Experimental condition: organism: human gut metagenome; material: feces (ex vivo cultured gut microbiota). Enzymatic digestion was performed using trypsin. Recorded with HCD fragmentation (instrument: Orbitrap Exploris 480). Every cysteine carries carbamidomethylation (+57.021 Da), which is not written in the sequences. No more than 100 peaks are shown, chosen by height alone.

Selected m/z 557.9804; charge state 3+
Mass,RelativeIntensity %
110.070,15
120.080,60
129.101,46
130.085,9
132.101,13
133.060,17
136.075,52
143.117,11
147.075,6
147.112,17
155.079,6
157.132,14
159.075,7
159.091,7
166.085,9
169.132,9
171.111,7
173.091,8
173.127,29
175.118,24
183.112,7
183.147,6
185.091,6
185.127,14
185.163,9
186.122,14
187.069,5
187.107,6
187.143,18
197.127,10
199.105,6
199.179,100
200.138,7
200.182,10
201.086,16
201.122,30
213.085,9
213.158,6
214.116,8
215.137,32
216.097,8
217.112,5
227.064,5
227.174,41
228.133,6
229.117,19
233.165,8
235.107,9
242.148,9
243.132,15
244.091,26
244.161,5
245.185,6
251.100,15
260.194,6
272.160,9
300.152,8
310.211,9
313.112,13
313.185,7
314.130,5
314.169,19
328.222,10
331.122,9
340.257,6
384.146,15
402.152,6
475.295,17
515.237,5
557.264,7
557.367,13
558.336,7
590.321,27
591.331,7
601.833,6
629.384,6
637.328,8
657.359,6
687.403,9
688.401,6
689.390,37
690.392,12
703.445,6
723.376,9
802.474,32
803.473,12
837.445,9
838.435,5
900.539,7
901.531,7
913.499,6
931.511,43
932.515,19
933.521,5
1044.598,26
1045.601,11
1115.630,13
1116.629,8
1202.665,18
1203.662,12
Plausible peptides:
#1 LIDQSALEIVDTAKR (0.99)
PTMs: none; Formula: C72H126N20O25; Theoretical neutral mass: 1670.9203 Da; Error: -0.6 ppm; Matched intensity: 38%; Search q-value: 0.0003; Observed mass: 1670.919 Da
Labelled peaks: y(1) at 175.118 | a(2) at 199.179 | a(2) isotope at 200.182 | b(2) at 227.174 | int. SAL at 272.160 | int. DQS-18 at 313.112 | int. ALE at 314.169 | int. DQS at 331.122 | y(4) at 475.295 | y(5) at 590.321 | y(11)^2+ at 601.833 | y(6) at 689.390 | y(6) isotope at 690.392 | y(13)^2+ at 723.376 | y(7) at 802.474 | y(7) isotope at 803.473 | y(8)-18 at 913.499 | y(8) at 931.511 | y(8) isotope at 932.515 | y(8) 2nd isotope at 933.521 | y(9) at 1044.598 | y(9) isotope at 1045.601 | y(10) at 1115.630 | y(10) isotope at 1116.629 | y(11) at 1202.665 | y(11) isotope at 1203.662